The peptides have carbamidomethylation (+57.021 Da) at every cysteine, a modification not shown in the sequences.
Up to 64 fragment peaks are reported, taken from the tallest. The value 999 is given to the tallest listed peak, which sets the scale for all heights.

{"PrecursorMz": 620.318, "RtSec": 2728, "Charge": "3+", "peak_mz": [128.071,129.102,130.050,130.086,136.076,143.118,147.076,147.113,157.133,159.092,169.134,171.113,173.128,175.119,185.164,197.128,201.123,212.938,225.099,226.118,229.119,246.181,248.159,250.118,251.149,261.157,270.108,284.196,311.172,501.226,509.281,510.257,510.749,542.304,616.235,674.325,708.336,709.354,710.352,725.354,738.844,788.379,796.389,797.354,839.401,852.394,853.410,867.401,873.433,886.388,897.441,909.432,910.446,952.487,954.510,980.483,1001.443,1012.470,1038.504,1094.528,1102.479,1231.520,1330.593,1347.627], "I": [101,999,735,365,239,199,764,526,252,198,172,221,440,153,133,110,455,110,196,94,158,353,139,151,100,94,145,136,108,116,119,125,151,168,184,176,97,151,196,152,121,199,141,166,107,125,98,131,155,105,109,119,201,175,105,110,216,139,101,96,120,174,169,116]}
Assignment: IGLVETDSTDRPVDDVK
Estimated confidence: fairly confident, 90%
Alternatives: -
Modifications: none
Matched intensity: 28%
Backbone bonds with an ion: 7 of 16
From protein: Peptidyl-prolyl cis-trans isomerase (DPMN_160140, A0A9D4EM79)
Position in protein: 147-163
Protein's organism: Dreissena polymorpha
Observed mass: 1857.932 Da
Order not fixed by the main ion series: T6-D15
Labelled peaks:
129.102,y1-H2O
130.086,y1-NH3
143.118,a2
147.113,y1
171.113,b2
246.181,y2
284.196,b3
674.325,y12++
738.844,y13++
788.379,y14++
873.433,y16++
1347.627,y12
Further peaks fit a co-eluting peptide: DLDTANTFTSR (2+), giving y1 175.119, b2 229.119, y6 725.354, y7 796.389, y8 897.441, y9 1012.470

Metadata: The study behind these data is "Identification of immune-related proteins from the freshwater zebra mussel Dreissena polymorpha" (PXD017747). Origin (species): Dreissena polymorpha. The digesting enzyme was trypsin. Instrument: Q Exactive HF.